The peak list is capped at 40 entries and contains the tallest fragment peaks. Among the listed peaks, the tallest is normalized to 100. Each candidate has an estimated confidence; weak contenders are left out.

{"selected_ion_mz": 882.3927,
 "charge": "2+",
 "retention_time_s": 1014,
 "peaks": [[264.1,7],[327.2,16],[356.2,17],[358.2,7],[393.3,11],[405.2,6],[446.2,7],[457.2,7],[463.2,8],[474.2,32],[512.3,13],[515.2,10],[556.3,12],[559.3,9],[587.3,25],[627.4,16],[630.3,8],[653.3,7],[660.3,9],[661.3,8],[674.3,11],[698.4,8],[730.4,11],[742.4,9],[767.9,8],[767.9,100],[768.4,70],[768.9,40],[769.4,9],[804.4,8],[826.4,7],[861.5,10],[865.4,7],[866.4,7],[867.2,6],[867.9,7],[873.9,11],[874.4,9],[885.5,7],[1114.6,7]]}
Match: NDPFISNDYAAYM[+15.9949]VK
Conf.: good, 90%
Modifications: oxidation on M13
Elemental formula: C79H114N18O26S
Mass error: -9.3 ppm
Intensity explained: 46%
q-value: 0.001
Protein match: Glyceraldehyde-3-phosphate dehydrogenase 1 (TDH1, P00360)
Residues: 32-46
Taxon: Saccharomyces cerevisiae
Precursor neutral mass: 1762.771 Da
Residues the ladder does not order: N1-D2, N7-D8, M13-K15
Assigned peaks:
* 327.2 = b3
* 393.3 = y3
* 446.2 = a4
* 457.2 = b4-17
* 474.2 = b4
* 556.3 = y4
* 559.3 = a5
* 587.3 = b5
* 627.4 = y5
* 674.3 = b6
* 698.4 = y6
* 767.9 = y13^2
* 861.5 = y7
* 885.5 = b8-18

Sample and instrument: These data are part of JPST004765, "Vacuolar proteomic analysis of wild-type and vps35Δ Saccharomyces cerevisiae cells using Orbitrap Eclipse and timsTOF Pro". The biological source of the sample is Saccharomyces cerevisiae. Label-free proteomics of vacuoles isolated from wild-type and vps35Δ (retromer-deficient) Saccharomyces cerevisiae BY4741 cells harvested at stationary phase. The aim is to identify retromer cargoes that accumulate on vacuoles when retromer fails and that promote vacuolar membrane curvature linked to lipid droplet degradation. Proteins were proteolysed with trypsin. Fragment tolerance: 0.5 m/z.